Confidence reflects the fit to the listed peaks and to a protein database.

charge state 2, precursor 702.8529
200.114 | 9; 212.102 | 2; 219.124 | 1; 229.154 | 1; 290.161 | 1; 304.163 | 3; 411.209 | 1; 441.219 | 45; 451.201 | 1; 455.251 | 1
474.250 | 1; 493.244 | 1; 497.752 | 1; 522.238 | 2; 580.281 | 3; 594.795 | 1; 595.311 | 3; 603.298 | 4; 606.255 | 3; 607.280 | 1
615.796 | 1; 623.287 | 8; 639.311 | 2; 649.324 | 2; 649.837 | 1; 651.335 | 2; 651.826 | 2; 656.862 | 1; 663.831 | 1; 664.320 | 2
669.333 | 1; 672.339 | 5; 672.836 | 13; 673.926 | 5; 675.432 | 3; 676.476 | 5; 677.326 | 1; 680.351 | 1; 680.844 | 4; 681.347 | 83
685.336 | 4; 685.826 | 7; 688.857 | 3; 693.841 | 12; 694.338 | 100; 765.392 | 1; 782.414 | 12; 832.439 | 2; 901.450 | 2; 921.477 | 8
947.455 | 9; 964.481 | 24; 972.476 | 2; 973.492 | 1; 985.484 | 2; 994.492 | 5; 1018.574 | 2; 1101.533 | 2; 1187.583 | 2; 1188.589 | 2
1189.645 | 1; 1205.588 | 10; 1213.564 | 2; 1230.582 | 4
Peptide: (carb)-RPNPDILDHER
Posterior probability: 99%
Mods: carbamylation on the N-terminus
Chemical formula: C58H93N21O20
Theoretical neutral mass: 1403.6906 Da
Share of listed intensity explained: 59%
Protein: Serine/arginine repetitive matrix protein 2 (SRRM2, Q9UQ35)
Location: 52-62
Peak identities:
ion	m/z
b1	200.114
int. PN	212.102
y2	304.163
b3	411.209
y3	441.219
y8++	497.752
y10++	603.298
b5-NH3	606.255
b10-NH3++	607.280
b10++	615.796
b5	623.287
y5	669.333
precursor-H2O++	693.841
precursor-NH3++	694.338
y6-NH3	765.392
y6	782.414
b8-NH3	947.455
b8	964.481
y8	994.492
b9	1101.533
y10-H2O	1187.583
y10-H2O isotope	1188.589
y10	1205.588
b10-NH3	1213.564
b10	1230.582

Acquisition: Organism: Homo sapiens. The sample: strain: BT-474; material: cultured breast cancer cells; extract: full proteome, hydrophilic strong anion exchange fractionation; fraction: 9. Protease: trypsin. Fragmentation: HCD.